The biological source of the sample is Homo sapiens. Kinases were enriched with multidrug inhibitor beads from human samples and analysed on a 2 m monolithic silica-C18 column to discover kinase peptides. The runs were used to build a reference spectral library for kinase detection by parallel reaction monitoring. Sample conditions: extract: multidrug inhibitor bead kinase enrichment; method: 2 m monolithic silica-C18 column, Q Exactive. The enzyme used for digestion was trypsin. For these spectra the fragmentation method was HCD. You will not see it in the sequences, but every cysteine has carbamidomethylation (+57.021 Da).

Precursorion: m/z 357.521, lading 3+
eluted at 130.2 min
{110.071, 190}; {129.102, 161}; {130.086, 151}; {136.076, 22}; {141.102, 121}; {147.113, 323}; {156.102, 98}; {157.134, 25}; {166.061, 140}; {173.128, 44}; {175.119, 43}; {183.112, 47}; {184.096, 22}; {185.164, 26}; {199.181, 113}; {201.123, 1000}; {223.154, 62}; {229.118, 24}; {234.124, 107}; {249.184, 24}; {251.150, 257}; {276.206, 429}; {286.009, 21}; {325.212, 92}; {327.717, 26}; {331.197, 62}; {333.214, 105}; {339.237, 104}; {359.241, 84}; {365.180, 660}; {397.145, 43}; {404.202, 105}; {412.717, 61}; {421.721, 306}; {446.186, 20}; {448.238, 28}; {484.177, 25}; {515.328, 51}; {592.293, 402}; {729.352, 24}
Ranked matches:
* N(+0.98)IIHGSDSVK [99%]
Mods: deamidation on N1
Chemical formula: C45H75N13O17
Theoretical neutral mass: 1069.5404 Da
Explained intensity: 67%
Bond coverage: 6 of 9
Precursor neutral mass: 1069.541 Da
Peak annotations:
{110.071, 190} = imm. H; {129.102, 161} = y1-18; {130.086, 151} = y1-17; {136.076, 22} = n/a; {141.102, 121} = n/a; {147.113, 323} = y1; {156.102, 98} = n/a; {157.134, 25} = n/a; {166.061, 140} = n/a; {173.128, 44} = n/a; {175.119, 43} = n/a; {183.112, 47} = n/a; {184.096, 22} = n/a; {185.164, 26} = n/a; {199.181, 113} = n/a; {201.123, 1000} = a2; {223.154, 62} = internal IH-28; {229.118, 24} = b2; {234.124, 107} = n/a; {249.184, 24} = n/a; {251.150, 257} = internal IH; {276.206, 429} = n/a; {286.009, 21} = n/a; {325.212, 92} = n/a; {327.717, 26} = n/a; {331.197, 62} = n/a; {333.214, 105} = y3; {339.237, 104} = n/a; {359.241, 84} = n/a; {365.180, 660} = y7^2; {397.145, 43} = internal HGSD; {404.202, 105} = n/a; {412.717, 61} = y8-18^2; {421.721, 306} = y8^2; {446.186, 20} = n/a; {448.238, 28} = y4; {484.177, 25} = n/a; {515.328, 51} = n/a; {592.293, 402} = y6; {729.352, 24} = y7